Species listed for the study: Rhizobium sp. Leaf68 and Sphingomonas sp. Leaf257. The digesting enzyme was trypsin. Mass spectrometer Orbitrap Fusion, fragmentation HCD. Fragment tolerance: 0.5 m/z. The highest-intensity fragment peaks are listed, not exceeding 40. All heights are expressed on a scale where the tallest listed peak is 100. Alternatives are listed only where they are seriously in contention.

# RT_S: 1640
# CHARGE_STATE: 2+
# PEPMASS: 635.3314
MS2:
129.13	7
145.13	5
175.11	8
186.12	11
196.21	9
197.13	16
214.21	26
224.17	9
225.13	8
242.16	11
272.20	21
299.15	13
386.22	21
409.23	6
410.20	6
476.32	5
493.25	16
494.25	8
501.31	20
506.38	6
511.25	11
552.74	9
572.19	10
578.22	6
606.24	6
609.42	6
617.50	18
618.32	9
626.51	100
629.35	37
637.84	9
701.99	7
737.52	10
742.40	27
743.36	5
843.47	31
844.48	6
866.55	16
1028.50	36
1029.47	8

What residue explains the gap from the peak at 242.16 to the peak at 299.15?
The step is 56.99; glycine (G) has residue mass 57.02 and matches it.

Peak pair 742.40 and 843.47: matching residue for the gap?
Subtraction gives 101.07, which matches the residue mass of threonine (T) (101.05).

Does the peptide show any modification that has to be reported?
Modifications to report: none.

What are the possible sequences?
QLGQTLQDNPR, probability 0.99

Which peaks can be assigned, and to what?
y(1)+ +R (175.11); y(2)+ +P (272.20); y(3)+ +N (386.22); y(4)+ +D (501.31); y(5)+ +Q (629.35); y(6)+ +L (742.40); y(7)+ +T (843.47); y(9)+ +GQ (1028.50); b(2)+ +QL (242.16); b(3)+ +G (299.15); b(2)-H2O+ (224.17); b(4)-H2O+ (409.23); b(5)-NH3+ (511.25); a(2)+ (214.21); precursor-H2O++ (626.51); y(6)+ M+1 (743.36); y(7)+ M+1 (844.48); y(9)+ M+1 (1029.47)

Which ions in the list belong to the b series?
b2 and b3.

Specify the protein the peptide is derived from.
DUF445 domain-containing protein (N4G62_02715, A0ABU5LLX1, Sphingomonas sanguinis), residues 314 to 324.